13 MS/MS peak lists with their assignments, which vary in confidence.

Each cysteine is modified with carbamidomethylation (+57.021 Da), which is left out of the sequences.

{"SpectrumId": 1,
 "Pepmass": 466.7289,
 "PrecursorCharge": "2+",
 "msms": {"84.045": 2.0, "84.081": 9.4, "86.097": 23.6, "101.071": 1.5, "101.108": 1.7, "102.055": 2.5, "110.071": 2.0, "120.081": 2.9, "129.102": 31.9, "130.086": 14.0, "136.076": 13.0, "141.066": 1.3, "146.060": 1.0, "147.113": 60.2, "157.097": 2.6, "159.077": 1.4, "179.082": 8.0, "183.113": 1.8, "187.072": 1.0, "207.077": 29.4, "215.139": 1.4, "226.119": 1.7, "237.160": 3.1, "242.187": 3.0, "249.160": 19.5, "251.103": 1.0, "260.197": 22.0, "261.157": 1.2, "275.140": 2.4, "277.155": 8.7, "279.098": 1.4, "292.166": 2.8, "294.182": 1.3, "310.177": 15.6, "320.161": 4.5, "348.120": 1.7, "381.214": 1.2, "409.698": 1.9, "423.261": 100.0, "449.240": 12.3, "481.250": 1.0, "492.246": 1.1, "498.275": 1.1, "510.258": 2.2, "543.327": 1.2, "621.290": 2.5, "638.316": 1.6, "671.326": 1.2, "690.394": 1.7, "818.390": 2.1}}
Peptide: KN(deam)S(ph)VYLK [80%]; alternatively KN(deam)SVY(ph)LK [15%]
Annotation (top candidate): 423.261 y3, 147.113 y1, 129.102 y1-H2O, 86.097 immonium L/I, 260.197 y2, 249.160 YL-CO internal, 130.086 y1-NH3, 136.076 immonium Y, 84.081 immonium K-NH3, 277.155 YL internal, 242.187 y2-H2O, 101.108 a1, 226.119 b2-H2O, 671.326 y5-H2O

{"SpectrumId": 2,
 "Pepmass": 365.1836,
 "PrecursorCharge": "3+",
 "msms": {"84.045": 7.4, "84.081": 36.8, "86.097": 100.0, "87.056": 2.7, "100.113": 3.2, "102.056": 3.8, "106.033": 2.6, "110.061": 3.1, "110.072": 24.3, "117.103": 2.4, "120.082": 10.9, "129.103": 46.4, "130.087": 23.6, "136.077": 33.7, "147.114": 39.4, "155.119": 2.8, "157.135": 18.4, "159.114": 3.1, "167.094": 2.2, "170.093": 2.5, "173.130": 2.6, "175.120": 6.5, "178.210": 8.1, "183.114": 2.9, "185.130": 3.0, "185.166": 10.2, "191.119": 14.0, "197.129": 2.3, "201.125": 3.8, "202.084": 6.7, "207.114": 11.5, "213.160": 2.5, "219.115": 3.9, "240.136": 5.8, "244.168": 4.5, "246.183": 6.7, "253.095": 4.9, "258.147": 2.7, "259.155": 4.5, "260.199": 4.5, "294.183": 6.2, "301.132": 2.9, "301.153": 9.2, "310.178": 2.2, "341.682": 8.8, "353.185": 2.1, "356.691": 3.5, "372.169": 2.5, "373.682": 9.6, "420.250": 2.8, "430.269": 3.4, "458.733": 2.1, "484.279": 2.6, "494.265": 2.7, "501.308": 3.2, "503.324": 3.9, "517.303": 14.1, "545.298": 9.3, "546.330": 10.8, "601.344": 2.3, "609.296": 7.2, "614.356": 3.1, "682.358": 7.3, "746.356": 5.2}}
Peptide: IAYHDSM(ox)LK [99%]
Formula: C48H76N12O15S
Calculated monoisotopic mass: 1092.5274 Da
Annotation: 86.097 immonium L/I, 129.103 y1-H2O, 147.114 y1, 84.081 immonium K-NH3, 136.077 immonium Y, 110.072 immonium H, 130.087 y1-NH3, 157.135 a2, 373.682 y6++, 545.298 y5-CH4SO, 341.682 y6-CH4SO++, 682.358 y6-CH4SO, 609.296 y5, 746.356 y6, 253.095 HD internal, 260.199 y2, 430.269 y4-CH4SO, 185.130 b2, 301.132 YH internal, 494.265 y4, 372.169 AYH internal

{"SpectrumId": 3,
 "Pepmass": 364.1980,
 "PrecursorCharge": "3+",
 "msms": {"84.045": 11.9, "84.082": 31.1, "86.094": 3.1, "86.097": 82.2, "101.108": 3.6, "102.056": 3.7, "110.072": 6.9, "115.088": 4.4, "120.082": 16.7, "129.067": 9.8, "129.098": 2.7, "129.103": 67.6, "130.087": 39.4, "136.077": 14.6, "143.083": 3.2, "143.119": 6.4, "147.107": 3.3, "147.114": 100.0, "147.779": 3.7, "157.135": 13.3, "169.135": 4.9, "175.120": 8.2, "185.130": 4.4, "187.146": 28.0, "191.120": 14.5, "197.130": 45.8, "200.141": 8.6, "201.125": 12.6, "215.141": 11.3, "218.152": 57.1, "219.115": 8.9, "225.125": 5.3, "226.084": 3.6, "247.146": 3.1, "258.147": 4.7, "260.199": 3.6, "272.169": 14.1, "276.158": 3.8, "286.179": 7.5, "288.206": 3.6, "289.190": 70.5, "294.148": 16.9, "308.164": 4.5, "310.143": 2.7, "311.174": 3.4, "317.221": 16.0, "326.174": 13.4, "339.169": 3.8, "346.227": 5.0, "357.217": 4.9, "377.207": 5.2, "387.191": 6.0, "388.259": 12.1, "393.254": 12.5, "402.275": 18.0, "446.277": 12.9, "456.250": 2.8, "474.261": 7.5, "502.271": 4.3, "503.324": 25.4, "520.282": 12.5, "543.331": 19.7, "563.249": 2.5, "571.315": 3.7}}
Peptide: SPIEFN(deam)IAAK [98%]
Formula: C50H79N11O16
Calculated monoisotopic mass: 1089.5706 Da
Annotation: 147.114 y1, 86.097 immonium L/I, 289.190 y3, 129.103 y1-H2O, 218.152 y2, 130.087 y1-NH3, 84.082 immonium K-NH3, 402.275 y4, 120.082 immonium F, 157.135 IA-CO internal, 201.125 y2-NH3, 84.045 immonium E-H2O, 200.141 y2-H2O, 115.088 AA-CO internal, 185.130 IA internal, 102.056 immonium E, 101.108 immonium K, 143.083 AA internal

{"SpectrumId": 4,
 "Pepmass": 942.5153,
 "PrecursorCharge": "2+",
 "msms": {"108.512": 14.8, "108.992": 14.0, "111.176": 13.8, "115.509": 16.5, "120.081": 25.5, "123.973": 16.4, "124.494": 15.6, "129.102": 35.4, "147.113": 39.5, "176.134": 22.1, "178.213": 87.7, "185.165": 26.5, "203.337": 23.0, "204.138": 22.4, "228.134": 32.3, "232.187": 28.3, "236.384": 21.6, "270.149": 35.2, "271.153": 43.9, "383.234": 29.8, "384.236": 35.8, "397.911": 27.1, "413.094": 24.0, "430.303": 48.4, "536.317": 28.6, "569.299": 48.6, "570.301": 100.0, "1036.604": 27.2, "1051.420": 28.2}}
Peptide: no reliable match

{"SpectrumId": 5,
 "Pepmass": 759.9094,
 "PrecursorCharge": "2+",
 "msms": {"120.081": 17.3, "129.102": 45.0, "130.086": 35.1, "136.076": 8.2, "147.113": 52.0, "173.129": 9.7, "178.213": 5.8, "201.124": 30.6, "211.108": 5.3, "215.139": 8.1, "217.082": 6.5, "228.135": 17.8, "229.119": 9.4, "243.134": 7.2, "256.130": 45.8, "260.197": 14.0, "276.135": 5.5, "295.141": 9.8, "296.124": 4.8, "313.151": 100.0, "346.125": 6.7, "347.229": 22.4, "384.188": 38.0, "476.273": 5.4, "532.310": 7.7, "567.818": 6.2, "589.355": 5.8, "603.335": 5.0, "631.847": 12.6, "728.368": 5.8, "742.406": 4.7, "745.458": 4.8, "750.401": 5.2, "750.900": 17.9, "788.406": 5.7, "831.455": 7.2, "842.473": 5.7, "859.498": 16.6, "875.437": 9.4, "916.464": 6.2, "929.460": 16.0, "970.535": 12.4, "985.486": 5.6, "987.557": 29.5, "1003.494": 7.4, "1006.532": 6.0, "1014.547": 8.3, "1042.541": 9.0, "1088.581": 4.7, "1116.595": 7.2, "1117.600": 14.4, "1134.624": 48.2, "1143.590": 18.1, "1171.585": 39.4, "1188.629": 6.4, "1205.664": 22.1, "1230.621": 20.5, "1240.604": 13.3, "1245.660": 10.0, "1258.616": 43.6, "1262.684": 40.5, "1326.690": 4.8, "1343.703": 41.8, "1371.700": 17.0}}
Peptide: not identified

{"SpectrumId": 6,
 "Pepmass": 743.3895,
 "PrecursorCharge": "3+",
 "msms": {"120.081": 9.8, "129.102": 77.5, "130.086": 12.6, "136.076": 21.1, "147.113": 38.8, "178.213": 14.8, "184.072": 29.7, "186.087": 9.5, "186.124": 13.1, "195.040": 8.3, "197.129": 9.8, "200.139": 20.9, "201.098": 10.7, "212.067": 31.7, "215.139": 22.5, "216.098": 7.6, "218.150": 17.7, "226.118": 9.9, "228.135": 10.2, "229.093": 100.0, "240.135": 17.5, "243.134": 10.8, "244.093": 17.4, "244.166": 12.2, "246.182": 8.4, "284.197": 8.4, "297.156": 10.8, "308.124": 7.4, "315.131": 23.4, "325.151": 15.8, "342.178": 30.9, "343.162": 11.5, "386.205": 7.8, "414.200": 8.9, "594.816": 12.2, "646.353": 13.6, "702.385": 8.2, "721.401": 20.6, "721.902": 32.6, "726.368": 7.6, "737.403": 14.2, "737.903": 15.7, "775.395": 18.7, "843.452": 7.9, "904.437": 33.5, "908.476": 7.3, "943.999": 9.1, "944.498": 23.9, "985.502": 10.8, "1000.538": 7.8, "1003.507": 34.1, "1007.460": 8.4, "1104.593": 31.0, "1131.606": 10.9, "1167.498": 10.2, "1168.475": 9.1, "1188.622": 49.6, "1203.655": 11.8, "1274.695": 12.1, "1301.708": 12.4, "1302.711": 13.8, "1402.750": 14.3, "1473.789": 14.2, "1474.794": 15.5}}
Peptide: (ac)-N(deam)IAWQVATLGKVEEGGGGTVAK [85%]; alternatively (ac)-NIAWQ(deam)VATLGKVEEGGGGTVAK [5%]; alternatively (ac)-NIAWQVATLGKVEEGGGGTVAK isolated at M+1 [5%]
Formula: C98H158N26O33
Calculated monoisotopic mass: 2227.1485 Da
Annotation (top candidate): 229.093 GGGG internal, 129.102 y1-H2O, 1188.622 y13, 147.113 y1, 1003.507 y11, 904.437 y10, 200.139 y2-H2O, 775.395 y9, 218.150 y2, 244.093 EGG internal, 737.903 y16++ 13C, 1474.794 y16 13C, 1402.750 y15, 737.403 y16++, 1473.789 y16, 1302.711 y14 13C, 646.353 y8, 130.086 y1-NH3, 1301.708 y14, 594.816 y13++, 1131.606 y12, 985.502 y11-H2O, 243.134 a2, 943.999 y19++, 216.098 GGT internal

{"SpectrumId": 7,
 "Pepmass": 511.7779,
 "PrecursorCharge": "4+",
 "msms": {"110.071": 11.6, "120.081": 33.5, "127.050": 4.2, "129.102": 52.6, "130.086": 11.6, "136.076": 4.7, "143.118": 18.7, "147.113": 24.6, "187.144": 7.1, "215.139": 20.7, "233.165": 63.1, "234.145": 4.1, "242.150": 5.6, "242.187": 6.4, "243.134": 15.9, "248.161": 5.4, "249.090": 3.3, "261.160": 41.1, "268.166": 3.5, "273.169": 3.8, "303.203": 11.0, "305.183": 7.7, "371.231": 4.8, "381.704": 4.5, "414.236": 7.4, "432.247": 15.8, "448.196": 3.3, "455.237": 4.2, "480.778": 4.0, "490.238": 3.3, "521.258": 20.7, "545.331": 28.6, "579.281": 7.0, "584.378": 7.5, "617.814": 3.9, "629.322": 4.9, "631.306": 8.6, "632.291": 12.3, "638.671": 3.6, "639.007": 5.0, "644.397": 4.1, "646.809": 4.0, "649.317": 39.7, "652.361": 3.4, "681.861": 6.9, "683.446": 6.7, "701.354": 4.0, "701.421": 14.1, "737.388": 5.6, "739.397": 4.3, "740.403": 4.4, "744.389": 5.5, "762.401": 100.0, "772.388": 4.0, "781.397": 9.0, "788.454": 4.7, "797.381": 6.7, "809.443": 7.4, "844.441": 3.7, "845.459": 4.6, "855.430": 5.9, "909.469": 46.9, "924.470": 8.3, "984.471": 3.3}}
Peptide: no confident match

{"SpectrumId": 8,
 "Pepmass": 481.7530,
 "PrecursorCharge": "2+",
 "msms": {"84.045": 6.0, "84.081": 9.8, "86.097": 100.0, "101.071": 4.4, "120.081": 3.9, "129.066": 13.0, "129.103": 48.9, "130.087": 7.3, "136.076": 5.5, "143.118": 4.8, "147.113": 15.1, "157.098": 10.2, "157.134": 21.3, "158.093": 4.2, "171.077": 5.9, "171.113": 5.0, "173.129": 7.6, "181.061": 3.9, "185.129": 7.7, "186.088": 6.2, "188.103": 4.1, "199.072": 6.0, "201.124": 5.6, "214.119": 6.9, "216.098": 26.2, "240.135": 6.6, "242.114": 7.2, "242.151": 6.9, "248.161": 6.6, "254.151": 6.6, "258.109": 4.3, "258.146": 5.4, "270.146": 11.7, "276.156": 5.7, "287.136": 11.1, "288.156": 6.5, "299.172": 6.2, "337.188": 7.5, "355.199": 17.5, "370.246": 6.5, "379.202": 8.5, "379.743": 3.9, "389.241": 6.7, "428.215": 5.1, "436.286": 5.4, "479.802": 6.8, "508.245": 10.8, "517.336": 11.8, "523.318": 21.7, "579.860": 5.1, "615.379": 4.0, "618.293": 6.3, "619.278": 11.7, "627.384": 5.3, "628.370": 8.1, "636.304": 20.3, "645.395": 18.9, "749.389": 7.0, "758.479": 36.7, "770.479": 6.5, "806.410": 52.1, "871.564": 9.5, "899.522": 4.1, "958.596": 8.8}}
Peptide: (ac)-LGIQEMTK isolated at M+1 [90%]
Formula: C41H72N10O14S
Calculated monoisotopic mass: 960.4950 Da
Annotation: 86.097 immonium L/I, 806.410 y7, 129.103 y1-H2O, 636.304 y5, 147.113 y1, 619.278 y5-NH3, 508.245 y4, 84.081 immonium K-NH3, 379.202 y3, 185.129 a2, 130.087 y1-NH3, 749.389 y6, 248.161 y2, 618.293 y5-H2O, 299.172 GIQ internal, 84.045 immonium E-H2O, 428.215 GIQE internal, 101.071 immonium Q

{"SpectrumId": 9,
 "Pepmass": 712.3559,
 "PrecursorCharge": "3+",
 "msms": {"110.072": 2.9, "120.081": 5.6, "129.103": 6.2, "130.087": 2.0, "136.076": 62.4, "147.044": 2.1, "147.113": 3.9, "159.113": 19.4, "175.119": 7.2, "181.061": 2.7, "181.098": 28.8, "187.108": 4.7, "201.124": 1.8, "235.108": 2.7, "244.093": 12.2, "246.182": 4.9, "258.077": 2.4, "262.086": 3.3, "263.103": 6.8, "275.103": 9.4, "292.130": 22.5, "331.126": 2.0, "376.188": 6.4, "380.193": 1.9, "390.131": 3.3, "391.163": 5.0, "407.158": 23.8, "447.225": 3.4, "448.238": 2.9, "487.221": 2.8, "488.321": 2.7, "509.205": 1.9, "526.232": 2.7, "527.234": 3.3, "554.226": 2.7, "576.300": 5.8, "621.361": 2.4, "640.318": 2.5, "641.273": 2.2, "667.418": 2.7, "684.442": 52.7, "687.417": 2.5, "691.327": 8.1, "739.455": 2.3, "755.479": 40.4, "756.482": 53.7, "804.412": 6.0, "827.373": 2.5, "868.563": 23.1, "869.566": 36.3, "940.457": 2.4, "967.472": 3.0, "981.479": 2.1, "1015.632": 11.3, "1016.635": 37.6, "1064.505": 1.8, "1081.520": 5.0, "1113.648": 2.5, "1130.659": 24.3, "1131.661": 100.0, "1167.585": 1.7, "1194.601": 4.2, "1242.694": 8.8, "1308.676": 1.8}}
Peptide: SVNM(ox)LEHILNYLDQSDVK isolated at M+1 [99%]
Formula: C92H148N24O32S
Calculated monoisotopic mass: 2133.0412 Da
Annotation: 136.076 immonium Y, 159.113 a2, 691.327 y6, 129.103 y1-H2O, 804.412 y7, 576.300 y5, 1081.520 y9, 246.182 y2, 187.108 b2, 1194.601 y10, 147.113 y1, 967.472 y8, 448.238 y4, 110.072 immonium H, 827.373 b7, 940.457 b8, 130.087 y1-NH3, 1167.585 b10

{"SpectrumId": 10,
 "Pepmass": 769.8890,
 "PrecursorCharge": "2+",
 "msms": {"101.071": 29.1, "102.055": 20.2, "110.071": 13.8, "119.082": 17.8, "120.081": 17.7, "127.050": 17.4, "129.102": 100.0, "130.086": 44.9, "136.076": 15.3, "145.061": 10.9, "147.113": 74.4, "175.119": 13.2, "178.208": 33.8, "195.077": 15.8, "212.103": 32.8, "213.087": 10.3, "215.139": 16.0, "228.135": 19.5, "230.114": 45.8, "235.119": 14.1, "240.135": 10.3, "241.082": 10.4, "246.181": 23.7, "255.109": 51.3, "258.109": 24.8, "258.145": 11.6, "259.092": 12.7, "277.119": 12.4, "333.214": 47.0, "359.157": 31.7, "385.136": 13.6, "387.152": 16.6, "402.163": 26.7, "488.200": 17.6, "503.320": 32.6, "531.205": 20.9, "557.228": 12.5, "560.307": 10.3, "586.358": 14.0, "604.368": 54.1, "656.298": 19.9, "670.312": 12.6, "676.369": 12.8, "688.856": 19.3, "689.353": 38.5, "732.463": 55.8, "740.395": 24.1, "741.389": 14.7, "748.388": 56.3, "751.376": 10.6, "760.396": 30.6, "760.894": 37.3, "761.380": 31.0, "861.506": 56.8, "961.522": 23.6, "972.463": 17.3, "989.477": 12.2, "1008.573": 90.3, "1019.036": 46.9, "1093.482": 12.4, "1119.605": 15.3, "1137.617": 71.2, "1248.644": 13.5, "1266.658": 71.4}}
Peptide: (ac)-TQ(deam)EEFEKTGISVK [85%]
Formula: C67H107N15O26
Calculated monoisotopic mass: 1537.7512 Da
Annotation: 129.102 y1-H2O, 1008.573 y9, 147.113 y1, 1266.658 y11, 1137.617 y10, 861.506 y8, 732.463 y7, 604.368 y6, 333.214 y3, 130.086 y1-NH3, 689.353 y12-H2O++, 503.320 y5, 246.181 y2, 102.055 immonium E, 120.081 immonium F, 1119.605 y10-H2O, 586.358 y6-H2O, 1248.644 y11-H2O, 259.092 Q(deam)E internal, 277.119 EF internal, 258.145 EK internal, 241.082 Q(deam)E-H2O internal, 240.135 EK-H2O internal, 560.307 y10-H2O++

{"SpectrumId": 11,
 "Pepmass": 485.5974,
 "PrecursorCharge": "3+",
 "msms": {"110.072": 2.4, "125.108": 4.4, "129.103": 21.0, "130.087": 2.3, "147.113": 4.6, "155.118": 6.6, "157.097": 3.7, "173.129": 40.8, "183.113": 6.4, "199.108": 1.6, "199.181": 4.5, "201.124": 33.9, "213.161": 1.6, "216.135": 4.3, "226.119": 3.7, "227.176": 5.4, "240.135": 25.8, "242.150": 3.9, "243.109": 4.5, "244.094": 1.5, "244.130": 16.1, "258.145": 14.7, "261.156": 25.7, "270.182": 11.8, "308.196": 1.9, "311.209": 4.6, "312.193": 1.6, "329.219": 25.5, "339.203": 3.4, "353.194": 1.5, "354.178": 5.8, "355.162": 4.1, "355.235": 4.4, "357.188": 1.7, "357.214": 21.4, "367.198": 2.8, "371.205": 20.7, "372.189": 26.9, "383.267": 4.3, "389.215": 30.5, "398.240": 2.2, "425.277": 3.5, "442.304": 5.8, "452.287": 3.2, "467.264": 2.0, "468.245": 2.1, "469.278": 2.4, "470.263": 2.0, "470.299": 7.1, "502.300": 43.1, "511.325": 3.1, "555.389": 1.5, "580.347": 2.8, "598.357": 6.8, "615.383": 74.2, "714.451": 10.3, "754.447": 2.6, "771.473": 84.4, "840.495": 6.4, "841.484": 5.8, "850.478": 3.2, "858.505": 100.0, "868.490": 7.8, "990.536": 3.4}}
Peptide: no confident match

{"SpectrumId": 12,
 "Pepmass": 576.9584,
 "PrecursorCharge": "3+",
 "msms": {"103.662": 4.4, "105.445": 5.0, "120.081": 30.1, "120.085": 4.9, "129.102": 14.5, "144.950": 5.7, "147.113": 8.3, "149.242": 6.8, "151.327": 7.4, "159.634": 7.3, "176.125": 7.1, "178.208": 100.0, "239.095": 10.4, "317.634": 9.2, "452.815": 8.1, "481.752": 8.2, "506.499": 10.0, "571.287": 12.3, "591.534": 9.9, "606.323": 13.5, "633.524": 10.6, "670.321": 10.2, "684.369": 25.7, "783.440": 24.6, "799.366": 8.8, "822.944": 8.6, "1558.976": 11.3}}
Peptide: no reliable match

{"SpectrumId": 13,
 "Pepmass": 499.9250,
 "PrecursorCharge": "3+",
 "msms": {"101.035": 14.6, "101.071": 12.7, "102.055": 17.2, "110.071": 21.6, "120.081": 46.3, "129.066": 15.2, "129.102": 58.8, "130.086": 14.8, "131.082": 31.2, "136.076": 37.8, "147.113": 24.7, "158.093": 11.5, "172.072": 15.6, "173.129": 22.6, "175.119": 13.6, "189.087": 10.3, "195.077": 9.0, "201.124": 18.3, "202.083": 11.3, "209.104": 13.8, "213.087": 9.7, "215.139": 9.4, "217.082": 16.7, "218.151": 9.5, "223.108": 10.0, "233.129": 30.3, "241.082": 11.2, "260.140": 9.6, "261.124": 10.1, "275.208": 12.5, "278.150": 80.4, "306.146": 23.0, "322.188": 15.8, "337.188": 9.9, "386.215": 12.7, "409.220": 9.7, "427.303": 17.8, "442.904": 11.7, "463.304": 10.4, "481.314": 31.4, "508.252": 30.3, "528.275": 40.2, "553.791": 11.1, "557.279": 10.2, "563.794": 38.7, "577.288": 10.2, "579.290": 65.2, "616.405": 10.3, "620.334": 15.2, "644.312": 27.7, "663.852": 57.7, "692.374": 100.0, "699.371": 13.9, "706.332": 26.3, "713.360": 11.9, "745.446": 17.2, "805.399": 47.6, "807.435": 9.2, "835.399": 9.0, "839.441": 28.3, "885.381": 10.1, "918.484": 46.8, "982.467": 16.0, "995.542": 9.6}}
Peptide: (ac)-GASLAHLVECNRK isolated at M+1 [90%]
Formula: C62H105N21O20S
Calculated monoisotopic mass: 1495.7565 Da
Annotation: 692.374 b7, 579.290 b6, 129.102 y1-H2O, 663.852 y11++, 805.399 y6, 918.484 y7, 528.275 y8++, 563.794 y9++, 706.332 y5, 147.113 y1, 110.071 immonium H, 102.055 immonium E, 322.188 LAH internal, 620.334 y10++, 130.086 y1-NH3, 699.371 y12++, 442.904 y11+++, 577.288 y4, 409.220 SLAH internal

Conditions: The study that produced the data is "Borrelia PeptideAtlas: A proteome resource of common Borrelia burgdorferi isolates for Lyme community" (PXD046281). The material is from Borreliella burgdorferi. Proteome resource for common Borrelia burgdorferi isolates, built from total proteome, secretome and membrane proteome datasets of laboratory and infective isolates grown under different conditions. These runs cover B31 in stationary phase, surface-biotinylated membrane proteome of B31-5A4, and a high pH fractionated total proteome of B31-5A4.